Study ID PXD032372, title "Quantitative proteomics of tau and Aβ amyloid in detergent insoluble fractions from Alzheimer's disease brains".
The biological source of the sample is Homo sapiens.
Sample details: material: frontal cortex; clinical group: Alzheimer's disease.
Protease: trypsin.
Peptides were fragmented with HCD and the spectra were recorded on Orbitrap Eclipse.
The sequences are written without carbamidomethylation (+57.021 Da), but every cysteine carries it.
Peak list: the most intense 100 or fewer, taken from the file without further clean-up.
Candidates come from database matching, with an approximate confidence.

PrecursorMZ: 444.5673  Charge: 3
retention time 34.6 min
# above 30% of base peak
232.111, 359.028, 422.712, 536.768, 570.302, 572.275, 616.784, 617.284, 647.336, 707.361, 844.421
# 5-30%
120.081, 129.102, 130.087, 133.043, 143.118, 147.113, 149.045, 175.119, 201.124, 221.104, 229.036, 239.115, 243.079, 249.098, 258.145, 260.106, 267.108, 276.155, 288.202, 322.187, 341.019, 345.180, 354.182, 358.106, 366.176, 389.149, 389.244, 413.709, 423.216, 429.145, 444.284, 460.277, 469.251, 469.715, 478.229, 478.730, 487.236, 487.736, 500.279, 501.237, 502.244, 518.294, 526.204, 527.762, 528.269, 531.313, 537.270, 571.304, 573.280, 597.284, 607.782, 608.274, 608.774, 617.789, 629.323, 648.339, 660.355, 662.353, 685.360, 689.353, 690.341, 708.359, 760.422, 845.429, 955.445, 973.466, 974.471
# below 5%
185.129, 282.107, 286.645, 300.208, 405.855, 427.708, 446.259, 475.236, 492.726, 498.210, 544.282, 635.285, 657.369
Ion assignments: [(175.119, "y1"), (288.202, "y2"), (389.244, "y3"), (518.294, "y4"), (647.336, "y5"), (760.422, "y6"), (501.237, "b4"), (572.275, "b5"), (286.645, "b5(2+)"), (685.360, "b6"), (500.279, "y4-18"), (629.323, "y5-18"), (354.182, "b3-18"), (544.282, "a5"), (657.369, "a6"), (502.244, "b4 13C"), (573.280, "b5 13C"), (648.339, "y5 13C")]
Proposed peptide: SRQEALEETLR (very strong, 99%)
Modifications: none; Monoisotopic mass: 1330.6841 Da; Mass error: -3.0 ppm; Intensity explained: 18%; Protein match: FERM domain-containing protein 4A (FRMD4A, Q9P2Q2)
Probable second peptide in the scan: VCVEHHTFFR [z=3] - b2 260.106, y2 322.187, y4 570.302, y5 707.361, y6 844.421, y7 973.466